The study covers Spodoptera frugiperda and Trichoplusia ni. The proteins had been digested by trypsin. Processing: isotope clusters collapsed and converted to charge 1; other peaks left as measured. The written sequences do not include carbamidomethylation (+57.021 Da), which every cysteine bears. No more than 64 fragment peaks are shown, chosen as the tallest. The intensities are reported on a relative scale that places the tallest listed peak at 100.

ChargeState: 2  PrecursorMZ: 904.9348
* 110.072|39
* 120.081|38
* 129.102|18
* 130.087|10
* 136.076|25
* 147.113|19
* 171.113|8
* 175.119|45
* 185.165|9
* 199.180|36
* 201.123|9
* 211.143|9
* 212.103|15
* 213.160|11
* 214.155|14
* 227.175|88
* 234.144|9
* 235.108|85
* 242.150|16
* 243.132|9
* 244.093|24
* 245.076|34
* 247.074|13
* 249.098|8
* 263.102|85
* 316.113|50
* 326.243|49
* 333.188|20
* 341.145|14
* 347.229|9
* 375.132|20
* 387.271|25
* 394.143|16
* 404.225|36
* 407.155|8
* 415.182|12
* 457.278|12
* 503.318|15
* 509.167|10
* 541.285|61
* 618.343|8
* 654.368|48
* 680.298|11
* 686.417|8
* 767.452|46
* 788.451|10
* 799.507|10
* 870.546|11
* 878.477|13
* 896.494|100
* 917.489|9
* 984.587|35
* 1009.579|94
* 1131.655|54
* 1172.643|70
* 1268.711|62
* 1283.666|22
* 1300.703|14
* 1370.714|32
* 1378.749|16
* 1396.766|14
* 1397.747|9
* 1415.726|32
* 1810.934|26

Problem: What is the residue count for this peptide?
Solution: Residue count: 15.

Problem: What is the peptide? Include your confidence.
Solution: DFMDQYIEIIHAASR
Chance of being right: 99%
Close rivals: n/a

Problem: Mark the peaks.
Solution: 110.072 [imm. H], 120.081 [imm. F], 136.076 [imm. Y], 175.119 [y_1], 199.180 [II-28 internal], 227.175 [II internal], 235.108 [a_2], 243.132 [IE internal], 244.093 [DQ internal], 247.074 [MD internal], 263.102 [b_2], 333.188 [y_3], 375.132 [MDQ internal], 394.143 [b_3], 404.225 [y_4], 407.155 [DQY internal], 509.167 [b_4], 541.285 [y_5], 654.368 [y_6], 767.452 [y_7], 878.477 [y_8-18], 896.494 [y_8], 1009.579 [y_9], 1172.643 [y_10], 1283.666 [y_11-17], 1300.703 [y_11], 1415.726 [y_12]

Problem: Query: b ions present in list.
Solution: b2, b3 and b4.

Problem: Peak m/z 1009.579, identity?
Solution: What appears at m/z 1009.579 is y_9, namely the last 9 residues (IEIIHAASR), charge 1+.

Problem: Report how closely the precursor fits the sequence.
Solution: theoretical_mz=904.9354; error=-0.7 ppm.